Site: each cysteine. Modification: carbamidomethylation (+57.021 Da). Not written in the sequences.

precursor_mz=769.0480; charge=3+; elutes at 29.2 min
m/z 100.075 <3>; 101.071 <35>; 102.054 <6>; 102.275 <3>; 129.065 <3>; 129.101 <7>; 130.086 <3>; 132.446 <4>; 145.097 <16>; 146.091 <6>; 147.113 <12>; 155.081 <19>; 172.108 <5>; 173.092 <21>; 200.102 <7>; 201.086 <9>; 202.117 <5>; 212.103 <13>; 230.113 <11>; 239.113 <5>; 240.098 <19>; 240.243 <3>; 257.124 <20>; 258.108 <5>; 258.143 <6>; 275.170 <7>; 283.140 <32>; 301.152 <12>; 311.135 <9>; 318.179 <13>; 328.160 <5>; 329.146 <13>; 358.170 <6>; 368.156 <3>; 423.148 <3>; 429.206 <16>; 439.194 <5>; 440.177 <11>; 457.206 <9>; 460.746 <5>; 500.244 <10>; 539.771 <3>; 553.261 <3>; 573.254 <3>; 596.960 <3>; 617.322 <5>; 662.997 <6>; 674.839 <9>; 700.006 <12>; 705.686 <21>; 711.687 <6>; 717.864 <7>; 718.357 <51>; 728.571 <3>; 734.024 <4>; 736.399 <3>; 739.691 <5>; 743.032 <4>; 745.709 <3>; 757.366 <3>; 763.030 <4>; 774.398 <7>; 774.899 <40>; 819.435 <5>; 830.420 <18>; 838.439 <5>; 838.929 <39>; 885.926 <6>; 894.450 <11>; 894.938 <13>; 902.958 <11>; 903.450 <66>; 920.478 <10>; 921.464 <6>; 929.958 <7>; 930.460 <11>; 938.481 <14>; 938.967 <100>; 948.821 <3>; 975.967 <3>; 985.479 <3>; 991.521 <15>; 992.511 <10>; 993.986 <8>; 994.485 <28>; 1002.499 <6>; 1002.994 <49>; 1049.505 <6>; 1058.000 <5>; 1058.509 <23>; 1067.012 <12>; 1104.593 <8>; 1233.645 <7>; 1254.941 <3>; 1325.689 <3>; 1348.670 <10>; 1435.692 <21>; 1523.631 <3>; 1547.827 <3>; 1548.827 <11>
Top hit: ATQQAEQLSN(deam)ELATERSTAQK [firm, 99%]
Modifications: deamidation on N10
Elemental formula: C93H157N29O39
Explained intensity: 78%
Bonds covered: 16 of 20
Source protein: Myosin-11 (MYH11, P35749)
Location: 1762-1782
Taxon: Homo sapiens
Precursor neutral mass: 2304.122 Da
Residues whose order the peaks leave open: A1-T2, E15-S17, T18-A19
Fragment ions:
ion	m/z
imm. Q	101.071
imm. E	102.054
y1-H2O	129.101
y1-NH3	130.086
a2	145.097
y1	147.113
b2-H2O	155.081
int QA-CO	172.108
b2	173.092
int QA	200.102
int AE	201.086
int TQ-CO	202.117
int TQ-H2O	212.103
int TQ	230.113
int EQ-H2O	240.098
int QQ	257.124
int EQ	258.108
y2-NH3	258.143
y2	275.170
b3-H2O	283.140
b3	301.152
int QAE-H2O	311.135
int QQA	328.160
int QAE	329.146
int TQQ	358.170
b4	429.206
int QQAE	457.206
y8(2+)	460.746
b5	500.244
y11(2+)	617.322
y12(2+)	674.839
y19(3+)	711.687
y13(2+)	718.357
parent-H2O(3+)	763.030
y14(2+)	774.899
y7	819.435
y15-NH3(2+)	830.420
y15(2+)	838.929
y16-H2O(2+)	894.450
y16-NH3(2+)	894.938
y16(2+)	903.450
y8	920.478
b17(2+)	929.958
y17-NH3(2+)	930.460
y17(2+)	938.967
y9	991.521
y18-H2O(2+)	993.986
y18-NH3(2+)	994.485
y18(2+)	1002.994
y19-NH3(2+)	1058.509
y19(2+)	1067.012
y10	1104.593
y11	1233.645
y12	1348.670
y13	1435.692

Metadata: The origin of the sample is Homo sapiens. Digestion enzyme: trypsin. Ions fragmented via HCD.